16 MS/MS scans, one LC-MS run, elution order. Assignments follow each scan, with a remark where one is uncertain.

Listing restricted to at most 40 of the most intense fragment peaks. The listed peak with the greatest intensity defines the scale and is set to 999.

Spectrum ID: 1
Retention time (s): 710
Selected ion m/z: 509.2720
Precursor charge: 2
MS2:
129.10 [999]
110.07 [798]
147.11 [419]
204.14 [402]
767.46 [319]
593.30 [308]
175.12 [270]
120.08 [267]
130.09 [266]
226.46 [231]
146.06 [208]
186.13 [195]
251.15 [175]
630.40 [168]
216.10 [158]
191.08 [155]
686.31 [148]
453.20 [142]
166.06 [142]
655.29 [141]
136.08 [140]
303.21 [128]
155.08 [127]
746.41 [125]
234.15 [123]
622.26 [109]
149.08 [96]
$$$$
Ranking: unassigned

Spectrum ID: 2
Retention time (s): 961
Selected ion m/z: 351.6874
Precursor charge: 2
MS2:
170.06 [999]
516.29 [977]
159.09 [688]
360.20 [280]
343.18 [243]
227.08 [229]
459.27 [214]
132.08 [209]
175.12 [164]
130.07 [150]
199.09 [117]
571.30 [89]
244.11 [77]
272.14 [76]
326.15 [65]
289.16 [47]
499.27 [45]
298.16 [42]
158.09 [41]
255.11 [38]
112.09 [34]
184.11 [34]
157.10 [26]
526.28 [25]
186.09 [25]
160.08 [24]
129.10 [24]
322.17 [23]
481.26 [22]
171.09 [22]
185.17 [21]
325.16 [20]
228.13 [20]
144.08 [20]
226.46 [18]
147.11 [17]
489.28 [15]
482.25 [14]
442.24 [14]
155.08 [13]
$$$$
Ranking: none found

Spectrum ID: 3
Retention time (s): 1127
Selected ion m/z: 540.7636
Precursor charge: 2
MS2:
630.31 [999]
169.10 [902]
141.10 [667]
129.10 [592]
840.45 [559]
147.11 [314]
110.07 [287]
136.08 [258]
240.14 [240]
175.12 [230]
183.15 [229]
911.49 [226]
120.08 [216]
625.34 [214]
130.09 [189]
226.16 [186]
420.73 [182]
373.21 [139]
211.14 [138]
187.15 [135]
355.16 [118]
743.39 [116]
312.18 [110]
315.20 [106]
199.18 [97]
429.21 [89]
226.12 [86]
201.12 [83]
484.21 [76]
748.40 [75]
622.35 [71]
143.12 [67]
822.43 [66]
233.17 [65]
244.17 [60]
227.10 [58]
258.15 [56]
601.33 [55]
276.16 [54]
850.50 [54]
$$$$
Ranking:
  GSSTFVEPEK, probability 0.90
Ions assigned: 147.11 -> y1 +K; 276.16 -> y2 +E; 373.21 -> y3 +P; 601.33 -> y5 +VE; 748.40 -> y6 +F; 129.10 -> y1-H2O; 130.09 -> y1-NH3; 258.15 -> y2-H2O; 120.08 -> imm. F

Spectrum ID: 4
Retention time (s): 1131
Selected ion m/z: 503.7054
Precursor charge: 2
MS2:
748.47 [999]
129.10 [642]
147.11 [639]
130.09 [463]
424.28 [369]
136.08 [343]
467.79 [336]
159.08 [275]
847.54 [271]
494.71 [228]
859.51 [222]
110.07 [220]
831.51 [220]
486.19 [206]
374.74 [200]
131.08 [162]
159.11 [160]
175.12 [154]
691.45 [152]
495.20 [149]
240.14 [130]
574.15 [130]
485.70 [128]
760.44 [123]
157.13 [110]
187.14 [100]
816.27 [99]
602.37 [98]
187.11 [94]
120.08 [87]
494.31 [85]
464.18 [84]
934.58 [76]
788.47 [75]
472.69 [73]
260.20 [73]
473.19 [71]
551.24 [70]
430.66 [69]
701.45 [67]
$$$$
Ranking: not identified

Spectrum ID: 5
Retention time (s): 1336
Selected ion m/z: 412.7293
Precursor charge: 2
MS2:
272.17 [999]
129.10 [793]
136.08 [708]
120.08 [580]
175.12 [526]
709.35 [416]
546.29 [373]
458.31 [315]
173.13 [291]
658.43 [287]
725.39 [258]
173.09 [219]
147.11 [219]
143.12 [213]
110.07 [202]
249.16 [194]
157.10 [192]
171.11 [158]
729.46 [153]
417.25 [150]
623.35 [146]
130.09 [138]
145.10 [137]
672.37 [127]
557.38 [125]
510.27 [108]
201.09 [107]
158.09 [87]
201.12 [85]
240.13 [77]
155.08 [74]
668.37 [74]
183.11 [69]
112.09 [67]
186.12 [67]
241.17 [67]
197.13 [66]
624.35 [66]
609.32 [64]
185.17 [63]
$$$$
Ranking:
  SLYNSLK, probability 0.30
  VGSSFSIK, probability 0.15
  none of these, probability 0.55
Ions assigned for the leading candidate: 147.11 -> y1 +K; 624.35 -> y5; 201.12 -> b2 +SL; 129.10 -> y1-H2O; 130.09 -> y1-NH3; 183.11 -> b2-H2O; 173.13 -> a2; 136.08 -> imm. Y

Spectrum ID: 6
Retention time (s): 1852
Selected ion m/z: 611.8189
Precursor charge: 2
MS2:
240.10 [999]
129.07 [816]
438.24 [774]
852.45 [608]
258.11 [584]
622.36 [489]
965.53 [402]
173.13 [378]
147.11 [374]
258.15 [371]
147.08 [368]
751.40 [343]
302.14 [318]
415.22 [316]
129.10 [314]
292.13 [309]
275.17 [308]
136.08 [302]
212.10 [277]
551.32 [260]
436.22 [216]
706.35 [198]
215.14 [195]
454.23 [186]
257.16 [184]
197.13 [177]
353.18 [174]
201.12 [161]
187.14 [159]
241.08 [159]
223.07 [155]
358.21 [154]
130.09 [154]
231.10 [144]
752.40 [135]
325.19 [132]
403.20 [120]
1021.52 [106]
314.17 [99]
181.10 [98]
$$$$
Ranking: none found

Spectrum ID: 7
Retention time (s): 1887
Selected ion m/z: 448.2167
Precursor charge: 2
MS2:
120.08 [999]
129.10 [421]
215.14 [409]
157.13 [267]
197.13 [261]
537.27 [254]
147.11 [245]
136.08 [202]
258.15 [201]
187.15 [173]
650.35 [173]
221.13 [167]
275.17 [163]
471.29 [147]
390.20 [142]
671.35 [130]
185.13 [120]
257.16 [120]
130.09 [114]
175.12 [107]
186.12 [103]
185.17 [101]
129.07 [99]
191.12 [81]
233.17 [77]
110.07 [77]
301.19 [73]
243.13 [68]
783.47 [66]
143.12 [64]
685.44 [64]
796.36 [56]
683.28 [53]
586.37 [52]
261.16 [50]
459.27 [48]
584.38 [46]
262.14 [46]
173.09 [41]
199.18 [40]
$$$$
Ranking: unknown

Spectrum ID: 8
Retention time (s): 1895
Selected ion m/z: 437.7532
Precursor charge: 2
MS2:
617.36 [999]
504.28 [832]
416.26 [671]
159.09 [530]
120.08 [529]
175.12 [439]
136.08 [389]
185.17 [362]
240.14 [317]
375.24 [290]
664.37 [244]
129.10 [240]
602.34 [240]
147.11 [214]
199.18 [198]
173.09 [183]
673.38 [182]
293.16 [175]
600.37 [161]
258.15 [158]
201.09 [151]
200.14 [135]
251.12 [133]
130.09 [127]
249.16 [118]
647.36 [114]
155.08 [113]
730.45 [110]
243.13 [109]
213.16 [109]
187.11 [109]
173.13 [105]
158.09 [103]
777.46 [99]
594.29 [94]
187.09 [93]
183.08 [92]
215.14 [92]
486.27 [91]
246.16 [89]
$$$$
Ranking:
  GSIIELSR, probability 0.90
Ions assigned: 175.12 -> y1 +R; 375.24 -> y3 +LS; 504.28 -> y4 +E; 617.36 -> y5 +I; 730.45 -> y6 +I; 258.15 -> b3 +GSI; 158.09 -> y1-NH3; 486.27 -> y4-H2O; 240.14 -> b3-H2O

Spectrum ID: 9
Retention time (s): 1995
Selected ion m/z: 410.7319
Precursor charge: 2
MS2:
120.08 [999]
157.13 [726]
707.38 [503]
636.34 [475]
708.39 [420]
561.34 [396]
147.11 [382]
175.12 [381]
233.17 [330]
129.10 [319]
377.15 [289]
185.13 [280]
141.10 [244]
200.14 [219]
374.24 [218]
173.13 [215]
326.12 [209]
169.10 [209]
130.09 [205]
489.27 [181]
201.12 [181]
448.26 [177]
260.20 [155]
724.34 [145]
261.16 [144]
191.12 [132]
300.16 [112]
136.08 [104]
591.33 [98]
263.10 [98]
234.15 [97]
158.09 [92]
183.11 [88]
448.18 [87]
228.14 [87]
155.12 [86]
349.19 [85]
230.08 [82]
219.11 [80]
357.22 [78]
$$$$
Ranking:
  LAFDNLK, probability 0.95
Ions assigned: 147.11 -> y1 +K; 260.20 -> y2 +L; 374.24 -> y3 +N; 489.27 -> y4 +D; 636.34 -> y5 +F; 707.38 -> y6 +A; 185.13 -> b2 +LA; 129.10 -> y1-H2O; 130.09 -> y1-NH3; 357.22 -> y3-NH3; 157.13 -> a2; 191.12 -> AF-CO internal; 200.14 -> NL-CO internal; 219.11 -> AF internal; 228.14 -> NL internal; 230.08 -> DN internal; 263.10 -> FD internal; 377.15 -> FDN internal; 448.18 -> AFDN internal; 120.08 -> imm. F

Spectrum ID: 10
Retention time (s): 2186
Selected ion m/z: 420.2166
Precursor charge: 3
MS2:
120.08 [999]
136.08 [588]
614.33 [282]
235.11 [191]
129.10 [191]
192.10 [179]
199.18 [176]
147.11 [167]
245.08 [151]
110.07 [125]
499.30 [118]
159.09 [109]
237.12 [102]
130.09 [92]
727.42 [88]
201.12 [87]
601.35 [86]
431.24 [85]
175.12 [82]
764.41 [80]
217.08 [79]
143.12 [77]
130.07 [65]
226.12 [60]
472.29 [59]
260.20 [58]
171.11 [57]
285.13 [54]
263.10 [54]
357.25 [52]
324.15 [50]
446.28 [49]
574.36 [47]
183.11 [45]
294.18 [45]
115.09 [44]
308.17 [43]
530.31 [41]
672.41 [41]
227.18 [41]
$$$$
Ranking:
  YTPQWHWLK, probability 0.55
  none of these, probability 0.45
Ions assigned: 147.11 -> y1 +K; 260.20 -> y2 +L; 446.28 -> y3 +W; 129.10 -> y1-H2O; 130.09 -> y1-NH3; 237.12 -> a2; 110.07 -> imm. H; 136.08 -> imm. Y; 159.09 -> imm. W
Another precursor seems to contribute: FDEVYAVHFK [z=3] - 263.10 -> b2; 294.18 -> y2; 431.24 -> y3; 530.31 -> y4; 601.35 -> y5; 764.41 -> y6

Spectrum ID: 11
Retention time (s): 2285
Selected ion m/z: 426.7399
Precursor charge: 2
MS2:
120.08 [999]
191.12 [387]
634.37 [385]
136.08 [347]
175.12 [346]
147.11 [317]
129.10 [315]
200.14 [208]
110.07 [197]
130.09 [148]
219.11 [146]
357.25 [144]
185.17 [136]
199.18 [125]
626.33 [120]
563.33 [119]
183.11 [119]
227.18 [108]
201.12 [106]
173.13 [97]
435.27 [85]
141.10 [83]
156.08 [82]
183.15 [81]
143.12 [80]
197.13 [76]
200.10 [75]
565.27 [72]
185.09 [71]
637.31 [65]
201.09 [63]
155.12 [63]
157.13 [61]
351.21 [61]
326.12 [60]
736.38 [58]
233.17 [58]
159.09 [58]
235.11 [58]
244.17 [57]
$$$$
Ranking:
  AFAQFLR, probability 0.85
  none of these, probability 0.15
Ions assigned: 175.12 -> y1 +R; 435.27 -> y3 +FL; 563.33 -> y4 +Q; 634.37 -> y5 +A; 219.11 -> b2 +AF; 191.12 -> a2; 200.10 -> AQ internal; 120.08 -> imm. F

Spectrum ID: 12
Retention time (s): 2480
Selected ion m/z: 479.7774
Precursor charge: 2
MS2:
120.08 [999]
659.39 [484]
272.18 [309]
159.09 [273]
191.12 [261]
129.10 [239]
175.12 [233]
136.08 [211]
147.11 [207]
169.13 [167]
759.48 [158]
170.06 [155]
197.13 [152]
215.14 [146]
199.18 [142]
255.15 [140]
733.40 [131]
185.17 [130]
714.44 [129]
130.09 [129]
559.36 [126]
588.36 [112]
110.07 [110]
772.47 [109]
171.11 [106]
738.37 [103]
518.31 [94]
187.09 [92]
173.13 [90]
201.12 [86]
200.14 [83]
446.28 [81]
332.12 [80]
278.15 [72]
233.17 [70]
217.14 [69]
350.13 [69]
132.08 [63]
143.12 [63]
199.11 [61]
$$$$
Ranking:
  WIAGVLSGR, probability 0.75
  none of these, probability 0.25
Ions assigned: 175.12 -> y1 +R; 659.39 -> y7; 772.47 -> y8 +I; 272.18 -> a2; 159.09 -> imm. W

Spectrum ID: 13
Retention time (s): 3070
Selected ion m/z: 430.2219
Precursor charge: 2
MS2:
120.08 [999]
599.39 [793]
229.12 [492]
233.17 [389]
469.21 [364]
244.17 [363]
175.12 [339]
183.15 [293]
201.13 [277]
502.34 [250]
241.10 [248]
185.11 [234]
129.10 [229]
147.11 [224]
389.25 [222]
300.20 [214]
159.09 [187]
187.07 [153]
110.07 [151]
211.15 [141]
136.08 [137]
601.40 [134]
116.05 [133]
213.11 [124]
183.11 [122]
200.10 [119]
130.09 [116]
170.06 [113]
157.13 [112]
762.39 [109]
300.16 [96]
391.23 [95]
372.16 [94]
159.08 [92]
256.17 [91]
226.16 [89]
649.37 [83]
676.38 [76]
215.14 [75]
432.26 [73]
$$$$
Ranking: no confident match

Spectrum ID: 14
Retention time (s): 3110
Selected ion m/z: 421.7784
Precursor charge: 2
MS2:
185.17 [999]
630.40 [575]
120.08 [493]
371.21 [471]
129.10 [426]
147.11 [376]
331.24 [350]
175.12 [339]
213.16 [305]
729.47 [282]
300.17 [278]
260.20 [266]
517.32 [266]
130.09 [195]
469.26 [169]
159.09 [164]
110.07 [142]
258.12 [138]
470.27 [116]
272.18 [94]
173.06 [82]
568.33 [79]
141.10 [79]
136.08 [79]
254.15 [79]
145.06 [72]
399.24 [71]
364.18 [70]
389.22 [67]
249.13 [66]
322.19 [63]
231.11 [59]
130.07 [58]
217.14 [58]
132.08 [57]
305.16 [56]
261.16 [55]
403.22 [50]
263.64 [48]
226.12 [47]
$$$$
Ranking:
  IVLWALK, probability 0.95
Ions assigned: 147.11 -> y1 +K; 260.20 -> y2 +L; 331.24 -> y3 +A; 517.32 -> y4 +W; 630.40 -> y5 +L; 729.47 -> y6 +V; 213.16 -> b2 +IV; 129.10 -> y1-H2O; 130.09 -> y1-NH3; 185.17 -> a2; 258.12 -> WA internal; 272.18 -> LW-CO internal; 300.17 -> LW internal; 371.21 -> LWA internal; 399.24 -> VLW internal; 159.09 -> imm. W

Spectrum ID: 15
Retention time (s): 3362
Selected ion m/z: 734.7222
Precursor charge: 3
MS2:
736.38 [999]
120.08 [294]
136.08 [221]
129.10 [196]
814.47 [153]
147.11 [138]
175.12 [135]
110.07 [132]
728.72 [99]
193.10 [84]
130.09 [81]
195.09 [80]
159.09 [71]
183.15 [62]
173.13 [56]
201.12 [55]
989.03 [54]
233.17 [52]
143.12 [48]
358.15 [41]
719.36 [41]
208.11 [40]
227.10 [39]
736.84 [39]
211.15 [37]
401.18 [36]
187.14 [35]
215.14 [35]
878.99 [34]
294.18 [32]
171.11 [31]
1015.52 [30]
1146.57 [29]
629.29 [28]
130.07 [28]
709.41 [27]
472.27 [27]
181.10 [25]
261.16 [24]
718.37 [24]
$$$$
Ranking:
  QPGYEPIVFIDRPVSLSER, probability 0.90
Ions assigned: 175.12 -> y1 +R; 472.27 -> y8^2; 709.41 -> y12^2; 814.47 -> y14^2 +PI; 878.99 -> y15^2 +E; 989.03 -> y17^2 +GY; 208.11 -> b2-H2O; 728.72 -> precursor-H2O^3; 120.08 -> imm. F; 136.08 -> imm. Y

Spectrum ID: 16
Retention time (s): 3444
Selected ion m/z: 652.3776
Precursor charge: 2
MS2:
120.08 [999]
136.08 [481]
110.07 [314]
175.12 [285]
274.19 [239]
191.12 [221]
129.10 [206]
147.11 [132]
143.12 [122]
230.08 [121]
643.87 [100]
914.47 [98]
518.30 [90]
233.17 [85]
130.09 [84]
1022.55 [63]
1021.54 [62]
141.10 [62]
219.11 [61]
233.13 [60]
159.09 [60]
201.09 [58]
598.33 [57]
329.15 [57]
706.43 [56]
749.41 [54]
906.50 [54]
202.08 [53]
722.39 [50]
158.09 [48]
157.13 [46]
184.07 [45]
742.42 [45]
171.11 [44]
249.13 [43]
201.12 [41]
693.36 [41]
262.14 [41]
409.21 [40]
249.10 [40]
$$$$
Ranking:
  RNVLDIASIFR, probability 0.40
  none of these, probability 0.60
Ions assigned: 175.12 -> y1 +R; 706.43 -> y6; 598.33 -> b5; 158.09 -> y1-NH3; 643.87 -> precursor-NH3^2; 120.08 -> imm. F

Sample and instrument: The proteins had been digested by trypsin. How were the ions fragmented? By HCD.